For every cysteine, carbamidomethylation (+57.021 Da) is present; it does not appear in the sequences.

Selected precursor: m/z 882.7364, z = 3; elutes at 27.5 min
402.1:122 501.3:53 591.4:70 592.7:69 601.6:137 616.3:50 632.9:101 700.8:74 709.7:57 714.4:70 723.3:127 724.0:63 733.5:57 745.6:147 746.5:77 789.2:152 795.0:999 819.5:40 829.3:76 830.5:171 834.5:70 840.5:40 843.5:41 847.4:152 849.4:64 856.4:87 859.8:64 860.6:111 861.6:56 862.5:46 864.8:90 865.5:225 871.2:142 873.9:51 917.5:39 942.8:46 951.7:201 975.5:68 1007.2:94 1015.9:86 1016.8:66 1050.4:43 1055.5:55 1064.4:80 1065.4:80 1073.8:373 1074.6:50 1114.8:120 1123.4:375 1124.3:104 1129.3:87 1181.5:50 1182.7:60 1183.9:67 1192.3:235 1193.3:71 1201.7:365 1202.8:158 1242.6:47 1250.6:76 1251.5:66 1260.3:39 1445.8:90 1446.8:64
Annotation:
745.6	y6
860.6	y7
975.5	y8
1201.7	y10
601.6	y10++
733.5	y12++
1073.8	y18++
1123.4	y19++
795.0	y20+++
402.1	b3
501.3	b4
616.3	b5
1181.5	b10
591.4	b10++
1445.8	b12
723.3	b12++
1129.3	b19++
1250.6	b21++
632.9	b11-H2O++
951.7	b16++ or y16++
1015.9	b17++ or y17++
746.5	y6 M+1
861.6	y7 M+1
1202.8	y10 M+1
1446.8	b12 M+1
Best hit: TYHVDEHPSDTYPEDDKNIKDK
Conf.: 99%
Matched intensity: 56% | Backbone bonds with an ion: 11 of 21 | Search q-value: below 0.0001 | Source protein: Ribonuclease BN (NWMN_1821, A0A0H3K978) | Protein positions: 376-397 | Protein's organism: Staphylococcus aureus | Order not fixed by the main ion series: T1-Y2, E6-D10, T11-Y12, P13-E14, K17-I19, K20-D21

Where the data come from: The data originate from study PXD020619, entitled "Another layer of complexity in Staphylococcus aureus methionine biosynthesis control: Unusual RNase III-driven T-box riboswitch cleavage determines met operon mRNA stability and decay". The sample was sourced from Staphylococcus aureus subsp. aureus str. Newman. The digesting enzyme was trypsin. Fragmentation used: CID. Expect fragment mass errors of up to 0.5 m/z.